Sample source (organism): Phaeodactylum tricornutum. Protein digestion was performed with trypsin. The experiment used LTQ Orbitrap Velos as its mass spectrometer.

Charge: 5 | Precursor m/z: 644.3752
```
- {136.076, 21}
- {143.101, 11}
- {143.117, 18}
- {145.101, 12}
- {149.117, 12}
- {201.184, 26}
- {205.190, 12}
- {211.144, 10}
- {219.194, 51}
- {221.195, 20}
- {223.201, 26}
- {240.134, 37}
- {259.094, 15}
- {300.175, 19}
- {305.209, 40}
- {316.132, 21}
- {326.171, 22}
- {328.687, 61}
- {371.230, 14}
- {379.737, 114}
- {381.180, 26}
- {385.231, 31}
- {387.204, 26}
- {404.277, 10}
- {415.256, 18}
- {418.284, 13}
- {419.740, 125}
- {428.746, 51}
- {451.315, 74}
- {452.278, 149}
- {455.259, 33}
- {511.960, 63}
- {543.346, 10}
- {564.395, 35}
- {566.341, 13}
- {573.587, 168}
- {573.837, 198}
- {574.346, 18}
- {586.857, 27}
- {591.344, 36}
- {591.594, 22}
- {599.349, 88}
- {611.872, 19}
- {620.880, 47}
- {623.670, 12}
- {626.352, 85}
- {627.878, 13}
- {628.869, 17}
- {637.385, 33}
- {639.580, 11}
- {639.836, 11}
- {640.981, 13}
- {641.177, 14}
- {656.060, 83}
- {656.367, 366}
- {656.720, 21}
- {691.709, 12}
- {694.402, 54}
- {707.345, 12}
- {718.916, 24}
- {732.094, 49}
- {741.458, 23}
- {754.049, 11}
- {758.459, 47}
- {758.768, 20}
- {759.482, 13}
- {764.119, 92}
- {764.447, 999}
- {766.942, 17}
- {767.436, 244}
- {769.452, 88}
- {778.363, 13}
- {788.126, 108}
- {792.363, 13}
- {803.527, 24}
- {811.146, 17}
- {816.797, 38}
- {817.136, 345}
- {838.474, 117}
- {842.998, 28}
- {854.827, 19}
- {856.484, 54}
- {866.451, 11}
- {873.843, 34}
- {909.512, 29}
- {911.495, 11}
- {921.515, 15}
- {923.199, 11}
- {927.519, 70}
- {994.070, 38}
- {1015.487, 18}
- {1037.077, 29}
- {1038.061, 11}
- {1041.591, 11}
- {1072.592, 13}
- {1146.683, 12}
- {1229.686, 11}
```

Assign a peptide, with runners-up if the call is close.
{"[+304.2054]-FFGISAPLDK[+304.2054]PYTSSK[+304.2054]DK[+304.2054]": "almost certain"}

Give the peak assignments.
{"136.076": "imm Y", "211.144": "PL internal", "305.209": "cleaved tag", "326.171": "PLD internal", "451.315": "y1", "452.278": "b1", "511.960": "y8^3+", "543.346": "y4^2+", "566.341": "y2", "586.857": "y5^2+", "599.349": "b2", "628.869": "y6-NH3^2+", "637.385": "y6^2+", "656.060": "y9^3+", "656.367": "b3", "694.402": "y10^3+", "718.916": "y7^2+", "732.094": "y11^3+", "741.458": "a4", "764.447": "y12^3+", "767.436": "y8^2+", "769.452": "b4", "788.126": "y13^3+", "817.136": "y14^3+", "838.474": "b5-H2O", "842.998": "b10^2+", "854.827": "y15^3+", "856.484": "b5", "873.843": "y16^3+", "909.512": "b6-H2O", "927.519": "b6"}

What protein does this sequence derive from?
Calreticulin (PHATRDRAFT_41172, B7GDH4), residues 75 to 92.